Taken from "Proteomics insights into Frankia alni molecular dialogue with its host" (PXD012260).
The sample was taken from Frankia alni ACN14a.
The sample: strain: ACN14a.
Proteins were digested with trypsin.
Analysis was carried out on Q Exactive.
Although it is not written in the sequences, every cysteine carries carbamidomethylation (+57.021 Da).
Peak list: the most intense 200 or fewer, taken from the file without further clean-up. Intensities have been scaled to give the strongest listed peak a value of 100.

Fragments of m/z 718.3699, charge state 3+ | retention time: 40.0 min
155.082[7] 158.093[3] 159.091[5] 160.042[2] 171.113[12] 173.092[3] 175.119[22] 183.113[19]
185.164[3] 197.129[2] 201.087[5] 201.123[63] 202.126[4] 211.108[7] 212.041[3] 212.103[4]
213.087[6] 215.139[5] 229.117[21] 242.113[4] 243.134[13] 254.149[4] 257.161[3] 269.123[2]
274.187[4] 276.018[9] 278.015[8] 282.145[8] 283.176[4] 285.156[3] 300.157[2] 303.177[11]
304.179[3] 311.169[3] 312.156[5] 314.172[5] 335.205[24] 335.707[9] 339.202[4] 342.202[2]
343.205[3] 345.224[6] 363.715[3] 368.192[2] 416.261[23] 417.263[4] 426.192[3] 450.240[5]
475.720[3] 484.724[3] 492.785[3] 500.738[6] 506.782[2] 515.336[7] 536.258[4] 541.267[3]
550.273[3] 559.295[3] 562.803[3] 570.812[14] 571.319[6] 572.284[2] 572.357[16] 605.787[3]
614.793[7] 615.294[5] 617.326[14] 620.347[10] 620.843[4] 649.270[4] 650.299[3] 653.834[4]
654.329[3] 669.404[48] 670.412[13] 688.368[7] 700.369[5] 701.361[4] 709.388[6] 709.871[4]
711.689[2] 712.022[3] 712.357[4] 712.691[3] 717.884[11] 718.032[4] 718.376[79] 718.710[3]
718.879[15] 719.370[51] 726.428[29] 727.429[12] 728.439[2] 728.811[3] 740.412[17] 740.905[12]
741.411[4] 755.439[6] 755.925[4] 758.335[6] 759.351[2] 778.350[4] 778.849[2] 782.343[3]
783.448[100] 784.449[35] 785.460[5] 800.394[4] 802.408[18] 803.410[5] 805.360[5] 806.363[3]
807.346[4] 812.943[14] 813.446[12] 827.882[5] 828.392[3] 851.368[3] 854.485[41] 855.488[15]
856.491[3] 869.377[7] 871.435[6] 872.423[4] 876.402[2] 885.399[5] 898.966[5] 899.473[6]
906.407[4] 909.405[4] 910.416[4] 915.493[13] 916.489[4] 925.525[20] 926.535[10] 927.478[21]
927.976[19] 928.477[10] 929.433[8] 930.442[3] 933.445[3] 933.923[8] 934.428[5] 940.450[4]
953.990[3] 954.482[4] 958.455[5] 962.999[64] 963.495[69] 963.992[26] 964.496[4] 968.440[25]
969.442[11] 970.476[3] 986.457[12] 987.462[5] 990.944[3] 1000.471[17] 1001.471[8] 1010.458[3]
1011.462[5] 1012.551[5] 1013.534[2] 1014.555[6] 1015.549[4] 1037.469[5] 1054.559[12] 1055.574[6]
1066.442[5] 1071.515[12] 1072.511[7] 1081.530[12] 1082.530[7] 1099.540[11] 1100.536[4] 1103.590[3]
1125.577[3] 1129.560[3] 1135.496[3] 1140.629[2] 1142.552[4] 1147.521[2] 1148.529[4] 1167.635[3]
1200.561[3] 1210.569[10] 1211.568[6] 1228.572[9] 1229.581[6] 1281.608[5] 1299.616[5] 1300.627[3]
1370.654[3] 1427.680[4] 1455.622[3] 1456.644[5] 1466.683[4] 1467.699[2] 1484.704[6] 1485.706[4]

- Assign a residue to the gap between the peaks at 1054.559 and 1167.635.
  A residue mass of 113.084, that of leucine or isoleucine (L/I), matches the observed gap of 113.076.

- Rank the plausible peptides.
  EVAGGDDRSVLEAAGGPGVAAVR (very high, 99%)

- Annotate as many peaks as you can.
  y9	783.448
y21++ isotope	963.495
y21++	962.999
a2	201.123
y7	669.404
y10	854.485
y9 isotope	784.449
y8	726.428
y21++ 2nd isotope	963.992
b10-H2O	968.440
y7++	335.205
y4	416.261
y1	175.119
b2	229.117
y20++	927.478
y11	925.525
y20++ isotope	927.976
y6	572.357
y10 isotope	855.488
y17++	812.943
LE internal	243.134
y7 isotope	670.412
y12	1054.559
b10	986.457
b11-H2O	1081.530
y8 isotope	727.429
y17++ isotope	813.446
b11	1099.540
b10-H2O isotope	969.442
b12-H2O	1210.569
y20++ 2nd isotope	928.477
y11 isotope	926.535
b12	1228.572
y7++ isotope	335.707
b3-H2O	282.145
b12++	614.793
b2-H2O	211.108
b9-H2O	869.377
GP internal	155.082
y5	515.336
b11-H2O isotope	1082.530
b16	1484.704
y3	345.224
y8-NH3	709.388
y16++	755.439
b12-H2O isotope	1211.568
y19++ isotope	899.473
b12 isotope	1229.581
b12++ isotope	615.294
LEA internal	314.172
b10 isotope	987.462
b13	1299.616
y19++	898.966
LE-CO internal	215.139
a10	958.455
EA internal	201.087
b13-H2O	1281.608
b16 isotope	1485.706
b21++	940.450
b15	1427.680
b16-H2O	1466.683
y4 isotope	417.263
a2 isotope	202.126
GGP internal	212.103
b11 isotope	1100.536
y2	274.187
y21++ 3rd isotope	964.496
PGV internal	254.149
b12-H2O++	605.787
EA-CO internal	173.092
y13	1167.635
b11-H2O++	541.267
b11++	550.273
y1-NH3	158.093
y10 2nd isotope	856.491
y21-H2O++	953.990
b13 isotope	1300.627
y8++	363.715
b10-H2O++	484.724
b14	1370.654
GPGV internal	311.169
b8-H2O	782.343
y2-NH3	257.161
b3	300.157
y8 2nd isotope	728.439
b16-H2O isotope	1467.699
VLE internal	342.202
GGPG internal	269.123
Likely interfering peptide: AVNPDVVFCHTSSYGPDGAR [z=3] - b2 171.113, b3 285.156, y3 303.177, y9 909.405, y10 1010.458, y11 1147.521